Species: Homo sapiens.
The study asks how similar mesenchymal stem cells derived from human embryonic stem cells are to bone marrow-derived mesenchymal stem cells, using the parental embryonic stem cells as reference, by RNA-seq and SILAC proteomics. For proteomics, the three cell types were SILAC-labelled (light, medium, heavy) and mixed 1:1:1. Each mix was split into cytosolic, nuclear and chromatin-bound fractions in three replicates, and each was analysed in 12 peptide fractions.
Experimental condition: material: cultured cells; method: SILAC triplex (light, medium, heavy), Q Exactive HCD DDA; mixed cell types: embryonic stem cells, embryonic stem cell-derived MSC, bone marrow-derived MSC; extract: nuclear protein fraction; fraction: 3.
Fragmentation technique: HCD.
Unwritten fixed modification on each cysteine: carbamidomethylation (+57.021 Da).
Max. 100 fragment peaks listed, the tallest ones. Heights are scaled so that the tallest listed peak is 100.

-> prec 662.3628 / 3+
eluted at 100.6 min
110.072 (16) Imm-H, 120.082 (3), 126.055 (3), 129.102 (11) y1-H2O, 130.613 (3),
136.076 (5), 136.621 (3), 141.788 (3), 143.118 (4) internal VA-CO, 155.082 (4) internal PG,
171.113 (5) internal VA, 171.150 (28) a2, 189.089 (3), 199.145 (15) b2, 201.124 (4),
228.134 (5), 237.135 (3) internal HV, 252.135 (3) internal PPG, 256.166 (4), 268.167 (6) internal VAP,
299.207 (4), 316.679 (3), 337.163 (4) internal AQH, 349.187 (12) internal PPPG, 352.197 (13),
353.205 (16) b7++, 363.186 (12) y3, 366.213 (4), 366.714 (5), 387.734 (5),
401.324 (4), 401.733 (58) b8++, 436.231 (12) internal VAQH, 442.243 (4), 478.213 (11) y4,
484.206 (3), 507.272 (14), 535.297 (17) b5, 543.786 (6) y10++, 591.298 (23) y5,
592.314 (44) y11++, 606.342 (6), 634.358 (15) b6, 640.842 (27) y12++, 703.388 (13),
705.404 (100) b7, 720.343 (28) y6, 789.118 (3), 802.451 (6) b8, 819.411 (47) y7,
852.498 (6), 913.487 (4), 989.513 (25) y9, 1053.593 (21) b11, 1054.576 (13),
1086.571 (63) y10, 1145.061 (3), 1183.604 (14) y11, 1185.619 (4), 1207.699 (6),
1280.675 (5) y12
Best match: VVAQHVAPPPGIVEIDSEK, 99%
Molecular formula: C89H145N23O28
Monoisotopic mass: 1984.0629 Da
Mass error: +1.8 ppm
Organism: Homo sapiens
Observed mass: 1984.067 Da